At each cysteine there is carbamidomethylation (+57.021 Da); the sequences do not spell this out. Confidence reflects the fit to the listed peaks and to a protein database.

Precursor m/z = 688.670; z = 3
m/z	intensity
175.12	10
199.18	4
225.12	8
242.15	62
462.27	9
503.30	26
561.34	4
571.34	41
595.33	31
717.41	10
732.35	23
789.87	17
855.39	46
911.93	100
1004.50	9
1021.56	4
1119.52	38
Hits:
  IQIMDAENRPMFDIGSAR, 0.45
  IQIMDAENRPMFDLGSAR, 0.45
The sequence fits with Ile and with Leu.
Neutral mass: 2062.988 Da
Labelled peaks for the first candidate:
175.12	10	y1
199.18	4	?
225.12	8	b2-NH3
242.15	62	b2
462.27	9	?
503.30	26	y5
561.34	4	?
571.34	41	?
595.33	31	?
717.41	10	?
732.35	23	y13²⁺
789.87	17	y14²⁺
855.39	46	y15²⁺
911.93	100	y16²⁺
1004.50	9	?
1021.56	4	?
1119.52	38	?

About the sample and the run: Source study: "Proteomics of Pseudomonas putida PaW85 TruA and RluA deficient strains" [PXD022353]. Sample: Pseudomonas putida KT2440. Sample details: strain: PaW85 (KT2440 isogenic); material: whole cells; genotype: wild type; medium: M9 glucose + casamino acids; time: mid-log phase. Proteolysis was carried out with trypsin. Acquired on LTQ Orbitrap XL.